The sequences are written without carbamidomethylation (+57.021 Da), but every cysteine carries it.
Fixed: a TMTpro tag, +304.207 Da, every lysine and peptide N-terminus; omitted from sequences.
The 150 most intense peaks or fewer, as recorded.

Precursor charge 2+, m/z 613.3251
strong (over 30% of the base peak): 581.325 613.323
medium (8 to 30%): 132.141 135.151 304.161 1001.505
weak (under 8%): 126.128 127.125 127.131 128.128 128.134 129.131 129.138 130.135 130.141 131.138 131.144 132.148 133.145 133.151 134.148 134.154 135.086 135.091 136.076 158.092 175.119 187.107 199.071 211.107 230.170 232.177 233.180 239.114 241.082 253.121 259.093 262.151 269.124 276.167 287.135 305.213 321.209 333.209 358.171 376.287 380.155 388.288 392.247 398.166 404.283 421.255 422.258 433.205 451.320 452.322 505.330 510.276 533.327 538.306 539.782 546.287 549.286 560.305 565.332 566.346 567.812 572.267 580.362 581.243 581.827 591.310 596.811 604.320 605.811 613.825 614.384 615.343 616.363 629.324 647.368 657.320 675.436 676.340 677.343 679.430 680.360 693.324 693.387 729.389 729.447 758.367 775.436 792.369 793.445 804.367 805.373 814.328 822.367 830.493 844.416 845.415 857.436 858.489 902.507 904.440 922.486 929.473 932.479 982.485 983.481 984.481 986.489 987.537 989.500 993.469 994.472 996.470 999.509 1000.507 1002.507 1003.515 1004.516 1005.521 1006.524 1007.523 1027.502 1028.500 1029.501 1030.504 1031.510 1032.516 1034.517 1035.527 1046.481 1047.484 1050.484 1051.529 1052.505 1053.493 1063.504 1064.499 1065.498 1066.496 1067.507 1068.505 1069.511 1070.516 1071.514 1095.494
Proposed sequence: VEM[Oxidation]LEER
Estimated probability: 0.99
Next best: -
Modified residues: oxidation on M3 | Chemical formula: C45[13C]7H89N11[15N]2O18S | Monoisotopic mass: 1224.6345 Da | Matched intensity: 73% | Source protein: Nitric oxide synthase 1 (Nos1, Q9Z0J4) | Taxon: Mus musculus | Residues the ladder does not order: none
Peak annotations: 126.128 reporter ion, 127.125 reporter ion, 127.131 reporter ion, 128.128 reporter ion, 128.134 reporter ion, 129.131 reporter ion, 129.138 reporter ion, 130.135 reporter ion, 130.141 reporter ion, 131.138 reporter ion, 131.144 reporter ion, 132.141 reporter ion, 132.148 reporter ion, 133.145 reporter ion, 133.151 reporter ion, 134.148 reporter ion, 134.154 reporter ion, 135.151 reporter ion, 158.092 y(1)-NH3, 175.119 y(1), 287.135 y(2)-NH3, 304.161 y(2), 305.213 cleaved tag, 376.287 a(1), 404.283 b(1), 433.205 y(3), 505.330 a(2), 533.327 b(2), 546.287 y(4), 581.325 precursor-CH4SO 2+, 581.827 precursor-CH4SO 2+ 13C, 604.320 precursor-H2O 2+, 613.323 precursor 2+, 613.825 precursor 2+ 13C, 616.363 b(3)-CH4SO, 629.324 y(5)-CH4SO, 680.360 b(3), 693.324 y(5), 729.447 b(4)-CH4SO, 758.367 y(6)-CH4SO, 775.436 b(4)-H2O, 793.445 b(4), 822.367 y(6), 858.489 b(5)-CH4SO, 922.486 b(5), 987.537 b(6)-CH4SO, 1051.529 b(6)

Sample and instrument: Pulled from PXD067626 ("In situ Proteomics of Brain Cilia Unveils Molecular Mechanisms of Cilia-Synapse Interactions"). The sample was obtained from Mus musculus. Conditions of this sample: extract: streptavidin-enriched biotinylated proteins; fraction: fraction 1. Digestion was done with trypsin. For these spectra the fragmentation method was HCD.